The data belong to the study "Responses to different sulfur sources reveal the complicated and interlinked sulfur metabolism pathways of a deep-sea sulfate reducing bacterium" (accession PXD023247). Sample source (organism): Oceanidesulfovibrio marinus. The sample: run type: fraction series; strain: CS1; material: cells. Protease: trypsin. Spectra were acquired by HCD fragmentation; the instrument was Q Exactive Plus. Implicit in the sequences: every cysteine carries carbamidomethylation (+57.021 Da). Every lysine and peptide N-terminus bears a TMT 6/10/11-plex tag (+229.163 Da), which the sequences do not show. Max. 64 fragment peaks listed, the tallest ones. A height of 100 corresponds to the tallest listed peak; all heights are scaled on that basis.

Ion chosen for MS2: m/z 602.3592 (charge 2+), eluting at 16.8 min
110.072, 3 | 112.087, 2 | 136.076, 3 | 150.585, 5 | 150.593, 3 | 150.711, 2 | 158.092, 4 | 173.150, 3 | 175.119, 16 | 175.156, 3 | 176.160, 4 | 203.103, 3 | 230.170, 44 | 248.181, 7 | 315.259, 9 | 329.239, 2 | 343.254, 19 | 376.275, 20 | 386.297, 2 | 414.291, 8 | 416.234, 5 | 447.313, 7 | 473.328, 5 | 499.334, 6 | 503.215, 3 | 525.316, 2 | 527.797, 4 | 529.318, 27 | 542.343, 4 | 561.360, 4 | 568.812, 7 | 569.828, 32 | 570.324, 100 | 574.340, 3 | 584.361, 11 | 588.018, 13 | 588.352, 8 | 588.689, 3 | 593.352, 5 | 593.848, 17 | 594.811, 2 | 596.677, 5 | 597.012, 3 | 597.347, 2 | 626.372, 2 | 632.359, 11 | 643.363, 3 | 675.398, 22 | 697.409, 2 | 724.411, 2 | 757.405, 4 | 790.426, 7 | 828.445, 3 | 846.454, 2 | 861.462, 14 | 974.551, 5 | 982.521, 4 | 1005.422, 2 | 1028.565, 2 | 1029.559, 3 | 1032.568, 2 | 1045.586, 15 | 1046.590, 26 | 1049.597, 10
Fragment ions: y1 +K at 376.275, y2 +A at 447.313, y3 +N at 561.360, y4 +N at 675.398, y5 +D at 790.426, y6 +A at 861.462, b1 +L at 343.254, b2 +A at 414.291, b3 +D at 529.318, b4 +N at 643.363, b5 +N at 757.405, b6 +A at 828.445, a1 at 315.259, a2 at 386.297, prec-H2O++ at 593.352, prec-NH3++ at 593.848, tag ion at 230.170
Sequence: LADNNAK
Conf.: high
Modified residues: only the fixed ones | Chemical formula: C46[13C]8H92N12[15N]2O16 | Precursor error: +1.1 ppm | Matched intensity: 37% | Bonds covered: 6 of 6 | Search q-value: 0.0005 | Order not fixed by the main ion series: none